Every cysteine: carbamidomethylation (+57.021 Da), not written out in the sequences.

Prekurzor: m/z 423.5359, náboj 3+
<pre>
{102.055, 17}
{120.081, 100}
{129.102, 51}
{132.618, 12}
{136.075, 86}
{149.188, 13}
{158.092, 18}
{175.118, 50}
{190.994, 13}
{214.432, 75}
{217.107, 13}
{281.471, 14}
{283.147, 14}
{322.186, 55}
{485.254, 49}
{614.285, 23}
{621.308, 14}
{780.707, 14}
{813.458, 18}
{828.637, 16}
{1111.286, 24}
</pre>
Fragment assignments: 102.055 = imm E; 120.081 = imm F; 136.075 = imm Y; 158.092 = y1-NH3+; 175.118 = y1+; 322.186 = y2+; 485.254 = y3+; 614.285 = y4+
Potential peptides:
- TKYFDEYFR - 0.98
Mods: none; Molecular formula: C61H81N13O17; Precursor mass error: -1.2 ppm; Explained intensity: 58%; Bonds covered: 4 of 8; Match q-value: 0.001; From protein: Putative S-adenosyl-L-methionine-dependent methyltransferase Rv0281 (Rv0281, P9WFI9); Taxon: Mycobacterium tuberculosis; Residues whose order the peaks leave open: T1-D5

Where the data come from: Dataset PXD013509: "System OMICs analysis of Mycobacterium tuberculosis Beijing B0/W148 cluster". The sample derives from Mycobacterium tuberculosis. Proteogenomic and multi-omics characterisation of Mycobacterium tuberculosis strain RUS_B0, a representative of the Beijing B0/W148 cluster, compared with reference strain H37Rv. Label-free proteomics of cultured cells was combined with genome and RNA-seq data to find expression differences, correct gene start sites and identify new genes; the H37Rv proteome came from a separate dataset. The sample: material: cells; medium: Middlebrook 7H9 with OADC; extract: whole-cell lysate, in-gel trypsin digest. Proteolysis: trypsin. Instrument | Q Exactive.